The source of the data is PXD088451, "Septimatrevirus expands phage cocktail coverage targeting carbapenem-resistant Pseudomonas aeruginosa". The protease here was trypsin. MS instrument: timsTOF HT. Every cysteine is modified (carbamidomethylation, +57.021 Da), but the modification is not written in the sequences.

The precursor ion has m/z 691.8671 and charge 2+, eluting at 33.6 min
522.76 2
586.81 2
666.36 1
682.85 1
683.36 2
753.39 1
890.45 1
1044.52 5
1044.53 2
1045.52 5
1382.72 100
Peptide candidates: {"[Gln->pyro-Glu]-QVKPGHSYAVSAR": "90%"}
Elemental formula: C61H95N19O18
Calculated mass: 1381.7102 Da
Error: +6.8 ppm
Intensity explained: 97%
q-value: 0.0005
Measured neutral mass: 1381.720 Da
Residues whose order the peaks leave open: Q1-V2, P4-G5, Y8-R13
Peak labels:
  522.76 y10++
  586.81 y11++
  666.36 y6
  682.85 p-H2O++
  753.39 y7
  890.45 y8
  1044.52 y10
  1045.52 y10 isotope
  1382.72 p